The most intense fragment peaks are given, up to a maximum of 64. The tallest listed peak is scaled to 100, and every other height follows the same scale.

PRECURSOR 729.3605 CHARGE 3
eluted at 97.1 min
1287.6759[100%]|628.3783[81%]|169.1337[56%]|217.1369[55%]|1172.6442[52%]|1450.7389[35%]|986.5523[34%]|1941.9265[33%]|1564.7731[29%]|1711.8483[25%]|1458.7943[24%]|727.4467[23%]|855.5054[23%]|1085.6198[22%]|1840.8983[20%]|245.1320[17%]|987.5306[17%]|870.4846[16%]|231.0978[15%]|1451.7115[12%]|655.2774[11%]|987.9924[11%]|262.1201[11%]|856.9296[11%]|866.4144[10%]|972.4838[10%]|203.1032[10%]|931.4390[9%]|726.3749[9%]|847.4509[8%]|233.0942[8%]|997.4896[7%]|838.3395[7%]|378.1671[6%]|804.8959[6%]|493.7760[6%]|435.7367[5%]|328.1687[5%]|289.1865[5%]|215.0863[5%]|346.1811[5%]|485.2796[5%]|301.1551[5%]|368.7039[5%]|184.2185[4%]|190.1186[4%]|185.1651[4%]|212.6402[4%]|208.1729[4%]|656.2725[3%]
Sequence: LMTEFNYN[Deamidated]SVMQVPRVEK (confidence 99%)
Molecular formula: C96H152N24O30S2 | Calculated monoisotopic mass: 2185.0548 Da | Mass error: +2.2 ppm | Explained intensity: 70% | Cleavages seen: 12 of 17 | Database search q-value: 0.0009
Identified fragments: 203.10 -> TE-CO internal | 215.09 -> MT-H2O internal | 217.14 -> a2 | 231.10 -> TE internal | 233.09 -> MT internal | 245.13 -> b2 | 262.12 -> FN internal | 328.17 -> b3-H2O | 346.18 -> b3 | 378.17 -> TEF internal | 493.78 -> y8++ | 628.38 -> y5 | 727.45 -> y6 | 855.51 -> y7 | 986.55 -> y8 | 1085.62 -> y9 | 1172.64 -> y10 | 1287.68 -> y11 | 1450.74 -> y12 | 1564.77 -> y13 | 1711.85 -> y14 | 1840.90 -> y15 | 1941.93 -> y16

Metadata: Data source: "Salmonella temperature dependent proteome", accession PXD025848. The biological source of the sample is Salmonella enterica subsp. enterica serovar Typhimurium str. 14028S. Sample conditions: strain: 14028s (NCTC 12023); genotype: wild type; material: whole cell lysate; treatment: growth temperature 20 °C; medium: LB medium. Peptides were generated by digestion with trypsin. Acquisition was done on Q Exactive.